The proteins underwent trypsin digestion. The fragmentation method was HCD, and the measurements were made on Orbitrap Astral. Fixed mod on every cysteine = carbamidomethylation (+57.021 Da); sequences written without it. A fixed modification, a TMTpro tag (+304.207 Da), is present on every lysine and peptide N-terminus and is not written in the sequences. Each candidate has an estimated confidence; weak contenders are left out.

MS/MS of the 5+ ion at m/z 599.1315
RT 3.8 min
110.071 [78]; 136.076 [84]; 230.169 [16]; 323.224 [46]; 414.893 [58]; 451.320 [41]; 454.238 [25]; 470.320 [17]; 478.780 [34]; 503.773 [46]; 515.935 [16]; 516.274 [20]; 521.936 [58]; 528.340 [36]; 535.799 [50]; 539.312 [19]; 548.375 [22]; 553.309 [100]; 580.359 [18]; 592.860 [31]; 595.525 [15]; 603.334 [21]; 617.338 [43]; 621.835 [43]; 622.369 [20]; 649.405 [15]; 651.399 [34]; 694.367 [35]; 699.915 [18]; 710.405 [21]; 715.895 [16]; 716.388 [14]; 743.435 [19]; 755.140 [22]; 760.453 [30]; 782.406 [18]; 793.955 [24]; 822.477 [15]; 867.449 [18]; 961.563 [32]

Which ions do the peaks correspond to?
b7²⁺ (553.309); Y immonium (136.076); H immonium (110.071); b11³⁺ (521.936); b8³⁺ (414.893); b6²⁺ (503.773); b8²⁺ (621.835); y1 (451.320); y4²⁺ (528.340); b9-H2O²⁺ (694.367); y5²⁺ (592.860); b5²⁺ (454.238); y9²⁺ (793.955); y8²⁺ (743.435); b11²⁺ (782.406); y6²⁺ (649.405); prec-H2O⁵⁺ (595.525)

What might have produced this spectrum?
RGQTCVVHYTGMLEDGKK (prob. 99%)

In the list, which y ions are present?
y1, y4, y5, y6, y8 and y9.

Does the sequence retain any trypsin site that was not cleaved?
2, located after R1 and K17.

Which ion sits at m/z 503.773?
The ion b6²⁺ accounts for m/z 503.773: the first 6 residues (RGQTCV), charge 2+.